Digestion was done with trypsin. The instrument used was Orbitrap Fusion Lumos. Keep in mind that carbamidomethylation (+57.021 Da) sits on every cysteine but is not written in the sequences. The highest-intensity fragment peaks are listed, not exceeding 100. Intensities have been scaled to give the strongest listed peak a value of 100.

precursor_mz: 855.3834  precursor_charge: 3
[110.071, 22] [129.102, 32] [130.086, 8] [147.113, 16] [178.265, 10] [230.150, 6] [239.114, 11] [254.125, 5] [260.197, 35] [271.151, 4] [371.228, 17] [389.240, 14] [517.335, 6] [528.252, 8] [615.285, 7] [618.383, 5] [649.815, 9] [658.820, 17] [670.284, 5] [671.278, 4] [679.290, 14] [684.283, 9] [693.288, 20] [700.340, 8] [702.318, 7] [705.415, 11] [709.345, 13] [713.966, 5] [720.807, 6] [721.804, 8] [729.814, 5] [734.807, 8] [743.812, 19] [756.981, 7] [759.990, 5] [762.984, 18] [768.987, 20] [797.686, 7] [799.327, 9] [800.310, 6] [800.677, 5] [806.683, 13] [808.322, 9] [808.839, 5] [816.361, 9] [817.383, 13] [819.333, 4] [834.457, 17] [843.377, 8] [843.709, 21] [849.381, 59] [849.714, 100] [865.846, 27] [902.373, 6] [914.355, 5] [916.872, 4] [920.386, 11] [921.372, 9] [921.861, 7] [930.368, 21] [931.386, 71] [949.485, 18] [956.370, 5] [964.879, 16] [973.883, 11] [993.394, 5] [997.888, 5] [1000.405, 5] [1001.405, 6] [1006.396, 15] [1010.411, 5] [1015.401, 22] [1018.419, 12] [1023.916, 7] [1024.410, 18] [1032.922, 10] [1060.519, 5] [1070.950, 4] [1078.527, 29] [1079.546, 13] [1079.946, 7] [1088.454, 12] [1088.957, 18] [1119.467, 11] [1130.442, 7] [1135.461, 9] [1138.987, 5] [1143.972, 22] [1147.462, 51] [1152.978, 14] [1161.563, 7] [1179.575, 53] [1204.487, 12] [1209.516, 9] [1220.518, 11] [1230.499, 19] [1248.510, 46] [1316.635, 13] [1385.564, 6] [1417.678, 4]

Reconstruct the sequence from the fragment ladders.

The precursor ion at m/z 855.3834 carries charge 3+, so its neutral mass is 2563.128 Da.

y series, C-terminal end first, starting from the mass of water plus a proton (19.018):
y1 147.113: +128.095 = K
y2 260.197: +113.084 = L/I
y3 389.240: +129.043 = E
y4 517.335: +128.095 = K
y5 618.383: +101.048 = T
y6 705.415: +87.032 = S
y7 834.457: +129.042 = E
y8 949.485: +115.028 = D
y9 1078.527: +129.042 = E
y10 1179.575: +101.048 = T
y11 1316.635: +137.060 = H
y12 1417.678: +101.043 = T
From the end of the y ladder to the whole peptide (MH+): 1146.46 = a gap of unknown composition

b series, read from the N-terminus, starting from a proton (1.007):
b2 271.151: +270.144 = possibly N + R (order not shown)
b4 528.252: +257.101 = possibly A + W, or C(+57.02) + P, or E + Q (order not shown)
b5 615.285: +87.033 = S
b6 702.318: +87.033 = S
b7 816.361: +114.043 = N
b8 931.386: +115.025 = D
b9 1018.419: +87.033 = S
b10 1147.462: +129.043 = E
b11 1248.510: +101.048 = T
b12 1385.564: +137.054 = H

Reading, N- to C-terminus: {270.144}{257.101}SSNDSETHTEDESTKELK (unresolved stretches are given as masses). L = Leu or Ile.

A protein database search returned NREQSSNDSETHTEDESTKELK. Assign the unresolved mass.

Gap 270.144 -> NR (270.144)
Gap 257.101 -> EQ (257.101)
The peptide's calculated mass is 2563.127 Da.

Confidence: 99%
Assignments: 147.113 = y1, 260.197 = y2, 389.240 = y3, 517.335 = y4, 618.383 = y5, 705.415 = y6, 834.457 = y7, 949.485 = y8, 1078.527 = y9, 1179.575 = y10, 1316.635 = y11, 658.820 = y11^2+, 1417.678 = y12, 709.345 = y12^2+, 817.383 = y14^2+, 271.151 = b2, 528.252 = b4, 615.285 = b5, 702.318 = b6, 816.361 = b7, 931.386 = b8, 1018.419 = b9, 1147.462 = b10, 1248.510 = b11, 1385.564 = b12, 693.288 = b12^2+, 743.812 = b13^2+, 865.846 = b15^2+, 930.368 = b16^2+, 973.883 = b17^2+, 1024.410 = b18^2+, 1088.454 = b19^2+, 1152.978 = b20^2+, 1209.516 = b21^2+, 129.102 = y1-H2O, 130.086 = y1-NH3, 371.228 = y3-H2O, 1060.519 = y9-H2O, 1161.563 = y10-H2O, 649.815 = y11-H2O^2+, 700.340 = y12-H2O^2+, 1138.987 = y20-NH3^2+, 254.125 = b2-NH3, 799.327 = b7-NH3, 914.355 = b8-NH3, 1000.405 = b9-H2O, 1130.442 = b10-NH3, 1230.499 = b11-H2O, 684.283 = b12-H2O^2+, 734.807 = b13-H2O^2+, 921.861 = b16-NH3^2+, 964.879 = b17-H2O^2+, 1015.401 = b18-H2O^2+, 1079.946 = b19-NH3^2+, 1143.972 = b20-H2O^2+, 1119.467 = a10, 1220.518 = a11, 849.381 = p-H2O^3+, 849.714 = p-NH3^3+, 230.150 = internal TK, 239.114 = internal TH, 110.071 = imm(H), 1001.405 = b9-H2O 13C, 1088.957 = b19^2+ 13C